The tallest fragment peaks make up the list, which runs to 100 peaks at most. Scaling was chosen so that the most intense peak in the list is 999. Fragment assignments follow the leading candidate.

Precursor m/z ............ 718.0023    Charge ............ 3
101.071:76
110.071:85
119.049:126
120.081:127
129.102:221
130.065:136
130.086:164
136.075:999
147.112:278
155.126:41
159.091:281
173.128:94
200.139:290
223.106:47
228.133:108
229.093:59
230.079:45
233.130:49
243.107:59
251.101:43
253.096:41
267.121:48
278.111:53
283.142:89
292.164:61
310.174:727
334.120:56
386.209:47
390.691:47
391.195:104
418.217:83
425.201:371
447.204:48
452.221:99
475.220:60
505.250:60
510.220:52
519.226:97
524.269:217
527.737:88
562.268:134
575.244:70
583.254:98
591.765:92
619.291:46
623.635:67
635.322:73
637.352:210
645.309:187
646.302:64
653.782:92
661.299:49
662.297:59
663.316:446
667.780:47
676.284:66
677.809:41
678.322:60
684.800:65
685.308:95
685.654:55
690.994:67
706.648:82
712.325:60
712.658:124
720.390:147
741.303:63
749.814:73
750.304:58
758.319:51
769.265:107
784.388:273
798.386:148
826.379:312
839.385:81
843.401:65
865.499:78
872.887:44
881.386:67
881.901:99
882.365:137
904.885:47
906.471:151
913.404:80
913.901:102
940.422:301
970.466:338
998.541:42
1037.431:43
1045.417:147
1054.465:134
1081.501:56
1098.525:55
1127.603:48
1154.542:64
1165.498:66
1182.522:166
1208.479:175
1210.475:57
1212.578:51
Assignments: 101.071 (Q immonium) | 120.081 (F immonium) | 129.102 (y1-H2O) | 130.086 (y1-NH3) | 136.075 (Y immonium) | 147.112 (y1) | 159.091 (W immonium) | 229.093 (internal NN) | 243.107 (internal NQ) | 278.111 (internal YN) | 292.164 (y2-H2O) | 310.174 (y2) | 334.120 (internal WM[Oxidation]) | 418.217 (b3) | 425.201 (y3) | 447.204 (internal WM[Oxidation]I) | 475.220 (internal M[Oxidation]IVD) | 505.250 (b4) | 519.226 (b9-NH3 2+) | 524.269 (y4) | 527.737 (b9 2+) | 562.268 (b5) | 583.254 (b10-NH3 2+) | 591.765 (b10 2+) | 635.322 (a6) | 637.352 (y5) | 645.309 (b6-H2O) | 663.316 (b6) | 684.800 (b11 2+) | 685.308 (b11 2+ 13C) | 712.325 (precursor-NH3 3+) | 712.658 (precursor-NH3 3+ 13C) | 720.390 (y6-CH4SO) | 749.814 (b12-NH3 2+) | 758.319 (b12 2+) | 784.388 (y6) | 798.386 (a7) | 826.379 (b7) | 906.471 (y7-CH4SO) | 913.404 (b15-NH3 2+) | 913.901 (b15-NH3 2+ 13C) | 940.422 (b8) | 970.466 (y7) | 1037.431 (b9-NH3) | 1054.465 (b9) | 1081.501 (y8-NH3) | 1098.525 (y8) | 1165.498 (b10-NH3) | 1182.522 (b10)
Possible sequences: {"RFNSGTYNNQWM[Oxidation]IVDYK": "99%"}
PTMs: oxidation on M12
Chemical formula: C96H138N26O29S
Calculated mass: 2150.9844 Da
Explained intensity: 68%
Stretches of unproven order: R1-N3

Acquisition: The sample derives from Homo sapiens. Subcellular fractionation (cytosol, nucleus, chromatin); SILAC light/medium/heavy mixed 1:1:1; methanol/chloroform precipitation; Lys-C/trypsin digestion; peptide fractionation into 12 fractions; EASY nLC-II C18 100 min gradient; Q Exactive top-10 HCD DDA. Sample conditions: material: cultured cells; method: SILAC triplex (light, medium, heavy), Q Exactive HCD DDA; mixed cell types: embryonic stem cells, embryonic stem cell-derived MSC, bone marrow-derived MSC; extract: cytosolic protein fraction; fraction: 11. Digestion: trypsin. Fragmentation | HCD.